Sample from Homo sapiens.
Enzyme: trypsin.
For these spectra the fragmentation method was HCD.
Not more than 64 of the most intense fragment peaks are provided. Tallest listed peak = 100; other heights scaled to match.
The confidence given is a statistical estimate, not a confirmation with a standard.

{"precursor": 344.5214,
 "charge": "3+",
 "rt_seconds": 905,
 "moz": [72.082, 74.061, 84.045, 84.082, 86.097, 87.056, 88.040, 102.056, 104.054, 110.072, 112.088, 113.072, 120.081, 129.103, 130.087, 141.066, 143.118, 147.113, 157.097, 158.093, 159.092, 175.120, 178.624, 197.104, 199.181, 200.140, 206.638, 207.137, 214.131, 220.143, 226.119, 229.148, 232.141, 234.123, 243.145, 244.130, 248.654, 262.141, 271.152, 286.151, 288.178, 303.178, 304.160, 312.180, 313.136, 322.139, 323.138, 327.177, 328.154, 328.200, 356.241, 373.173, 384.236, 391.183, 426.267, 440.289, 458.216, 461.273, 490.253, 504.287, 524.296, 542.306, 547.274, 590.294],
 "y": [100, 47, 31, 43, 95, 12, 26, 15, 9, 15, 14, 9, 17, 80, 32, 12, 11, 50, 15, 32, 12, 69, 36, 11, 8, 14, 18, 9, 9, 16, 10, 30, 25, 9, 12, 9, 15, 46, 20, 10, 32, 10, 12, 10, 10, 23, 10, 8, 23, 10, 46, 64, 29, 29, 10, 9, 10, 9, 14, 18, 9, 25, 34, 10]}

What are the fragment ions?
147.113 y1, 74.061 y1++, 262.141 y2, 391.183 y3, 490.253 y4, 547.274 y5, 214.131 b2, 271.152 b3, 384.236 b4, 243.145 b5++, 542.306 b6, 129.103 y1-H2O, 130.087 y1-NH3, 244.130 y2-H2O, 373.173 y3-H2O, 197.104 b2-NH3, 524.296 b6-H2O, 356.241 a4, 157.097 int. GV, 72.082 imm(V), 84.045 imm(E-H2O), 84.082 imm(K-NH3), 86.097 imm(L/I), 88.040 imm(D), 102.056 imm(E), 112.088 imm(R-NH3)

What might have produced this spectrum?
GRGITGVEDK (prob. 0.99)

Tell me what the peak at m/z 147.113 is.
The peak at m/z 147.113 is assigned to y1, which represents the last residue (K), charge 1+.

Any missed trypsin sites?
Missed cleavage count: 1; located after R2.